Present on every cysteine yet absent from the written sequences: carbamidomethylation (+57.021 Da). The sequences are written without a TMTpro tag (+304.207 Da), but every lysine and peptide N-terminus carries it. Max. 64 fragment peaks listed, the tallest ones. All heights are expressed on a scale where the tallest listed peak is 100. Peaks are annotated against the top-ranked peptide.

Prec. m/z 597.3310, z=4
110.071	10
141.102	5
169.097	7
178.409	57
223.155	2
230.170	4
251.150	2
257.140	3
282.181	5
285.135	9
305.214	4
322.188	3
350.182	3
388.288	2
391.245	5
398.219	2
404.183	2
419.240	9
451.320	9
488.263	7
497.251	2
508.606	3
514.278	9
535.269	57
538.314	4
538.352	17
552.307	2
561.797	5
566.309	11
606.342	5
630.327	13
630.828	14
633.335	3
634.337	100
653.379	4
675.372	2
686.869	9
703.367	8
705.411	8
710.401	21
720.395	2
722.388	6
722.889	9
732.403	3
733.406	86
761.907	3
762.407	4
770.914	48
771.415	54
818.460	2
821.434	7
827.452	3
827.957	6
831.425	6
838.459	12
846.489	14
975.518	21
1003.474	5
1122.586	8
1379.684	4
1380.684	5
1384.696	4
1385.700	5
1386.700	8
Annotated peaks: [(451.320, "y1"), (538.352, "y2"), (653.379, "y3"), (710.401, "y4"), (838.459, "y5"), (975.518, "y6"), (488.263, "y6++"), (1122.586, "y7"), (561.797, "y7++"), (630.327, "y8++"), (686.869, "y9++"), (722.388, "y10++"), (770.914, "y11++"), (514.278, "y11+++"), (827.452, "y12++"), (535.269, "b2"), (634.337, "b3"), (733.406, "b4"), (846.489, "b5"), (821.434, "y5-NH3"), (761.907, "y11-H2O++"), (762.407, "y11-NH3++"), (606.342, "a3"), (705.411, "a4"), (141.102, "PA-CO internal"), (169.097, "PA internal"), (223.155, "LH-CO internal"), (251.150, "LH internal"), (257.140, "HF-CO internal"), (282.181, "LPA internal"), (285.135, "HF internal"), (322.188, "ALH internal"), (398.219, "LHF internal"), (419.240, "PALH internal"), (566.309, "PALHF internal"), (703.367, "PALHFH internal"), (110.071, "H immonium"), (305.214, "tag ion"), (630.828, "y8++ 13C"), (722.889, "y10++ 13C"), (771.415, "y11++ 13C")]
Candidate: DDVVLPALHFHQGDSK
Assignment confidence: firm, 99%
Modified residues: only the fixed ones
Molecular formula: C95[13C]14H170N24[15N]4O31
Precursor mass error: +0.5 ppm
Share of listed intensity explained: 82%
Backbone bonds with an ion: 14 of 15
Protein: TBC1 domain family member 15 (TBC1D15, Q8TC07)
Protein positions: 156-171
Precursor neutral mass: 2385.295 Da

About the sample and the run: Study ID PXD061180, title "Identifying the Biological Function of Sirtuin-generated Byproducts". This one is from Homo sapiens. HCT116 NP-40 lysates treated 30 min with 1 mM metabolite or water, heated 48-58 °C, soluble fraction pooled, SP3 trypsin/LysC digestion, TMTpro labelling, basic RP fractionation (12 fractions), nanoLC-MS/MS on Orbitrap Fusion Lumos, HCD MS2. Sample details: strain: HCT116; material: cell lysate; extract: soluble fraction after 48-58 °C heat gradient; multiplexed treatments: water control, O-acetyl-ADP-ribose, ADP-ribose, nicotinamide, NAD, AMP (1 mM each). The protein sample was treated with trypsin for digestion. Run on Orbitrap Fusion Lumos, fragmented with HCD.